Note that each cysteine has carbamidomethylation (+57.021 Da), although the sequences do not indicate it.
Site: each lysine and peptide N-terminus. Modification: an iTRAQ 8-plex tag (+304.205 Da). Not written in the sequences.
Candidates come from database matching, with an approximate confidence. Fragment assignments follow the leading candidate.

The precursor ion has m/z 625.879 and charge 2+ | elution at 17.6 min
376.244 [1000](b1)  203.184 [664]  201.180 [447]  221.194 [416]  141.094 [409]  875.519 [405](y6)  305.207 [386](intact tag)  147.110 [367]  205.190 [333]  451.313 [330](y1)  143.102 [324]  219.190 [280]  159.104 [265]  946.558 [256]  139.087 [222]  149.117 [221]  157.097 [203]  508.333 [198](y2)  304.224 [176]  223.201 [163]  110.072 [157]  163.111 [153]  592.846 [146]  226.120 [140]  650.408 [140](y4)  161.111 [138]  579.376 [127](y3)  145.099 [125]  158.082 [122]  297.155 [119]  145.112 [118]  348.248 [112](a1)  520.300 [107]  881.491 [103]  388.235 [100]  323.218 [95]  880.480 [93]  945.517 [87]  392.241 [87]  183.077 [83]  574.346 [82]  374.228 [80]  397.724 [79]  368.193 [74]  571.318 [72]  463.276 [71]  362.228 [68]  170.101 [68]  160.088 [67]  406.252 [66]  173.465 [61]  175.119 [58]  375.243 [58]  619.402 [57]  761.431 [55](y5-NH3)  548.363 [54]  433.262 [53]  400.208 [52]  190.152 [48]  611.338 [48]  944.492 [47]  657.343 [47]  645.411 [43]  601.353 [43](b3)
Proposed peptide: APQAAGK - strong, 90%
Modified residues: only the fixed ones | Chemical formula: C41[13C]14H95N15[15N]2O15 | Theoretical neutral mass: 1249.7604 Da | Matched intensity: 26% | Backbone bonds with an ion: 5 of 6 | Precursor neutral mass: 1249.743 Da | Order not fixed by the main ion series: P2-Q3

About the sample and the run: This one is from Sus scrofa domesticus. Sample conditions: run type: fraction series; strain: Duroc x Landrace x Large White crossbred; material: longissimus dorsi skeletal muscle; multiplexed diets: control (1.31% lysine), lysine deficiency (0.83% lysine), lysine rescue, pooled reference; fraction: 10. For digestion, trypsin was used. The instrument was Orbitrap Fusion, and the fragmentation method was HCD.